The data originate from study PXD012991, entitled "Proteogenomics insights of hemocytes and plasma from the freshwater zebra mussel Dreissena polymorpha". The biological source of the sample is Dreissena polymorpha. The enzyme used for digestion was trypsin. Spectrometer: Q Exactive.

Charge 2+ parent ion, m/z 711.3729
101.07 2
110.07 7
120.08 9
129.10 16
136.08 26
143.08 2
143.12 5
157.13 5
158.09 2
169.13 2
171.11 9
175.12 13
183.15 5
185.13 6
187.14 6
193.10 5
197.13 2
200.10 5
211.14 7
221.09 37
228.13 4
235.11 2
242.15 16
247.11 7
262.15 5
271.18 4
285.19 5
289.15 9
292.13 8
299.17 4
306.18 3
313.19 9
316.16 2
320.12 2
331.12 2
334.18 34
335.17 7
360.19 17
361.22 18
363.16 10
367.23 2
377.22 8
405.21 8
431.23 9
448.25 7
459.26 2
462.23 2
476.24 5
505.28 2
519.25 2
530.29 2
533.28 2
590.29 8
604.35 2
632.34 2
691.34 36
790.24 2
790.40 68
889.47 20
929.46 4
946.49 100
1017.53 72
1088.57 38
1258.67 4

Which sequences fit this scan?
YGLAAGVVTNDVSR [0.99]

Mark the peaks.
Y immonium = 136.08, int. AA = 143.08, int. GL-CO = 143.12, int. LA-CO = 157.13, y1-NH3 = 158.09, int. GL = 171.11, y1 = 175.12, int. LA = 185.13, a2 = 193.10, int. AAG = 200.10, b2 = 221.09, int. AGV = 228.13, int. GLA = 242.15, y2 = 262.15, int. AAGV = 299.17, a3 = 306.18, int. GLAA = 313.19, b3-H2O = 316.16, int. TND = 331.12, b3 = 334.18, y3 = 361.22, a4 = 377.22, b4 = 405.21, a5 = 448.25, b5 = 476.24, a6 = 505.28, b6 = 533.28, y5 = 590.29, b7 = 632.34, y6 = 691.34, y7 = 790.40, y8 = 889.47, b10-NH3 = 929.46, b10 = 946.49, y10 = 1017.53, y11 = 1088.57, y13 = 1258.67

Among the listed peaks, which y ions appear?
y1, y2, y3, y5, y6, y7, y8, y10, y11 and y13.

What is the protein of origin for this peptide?
aldehyde dehydrogenase (NAD(+)) (DPMN_103504, A0A9D4HA63), residues 445 to 458.

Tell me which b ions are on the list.
b2, b3, b4, b5, b6, b7 and b10.

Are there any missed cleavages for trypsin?
Missed sites: 0.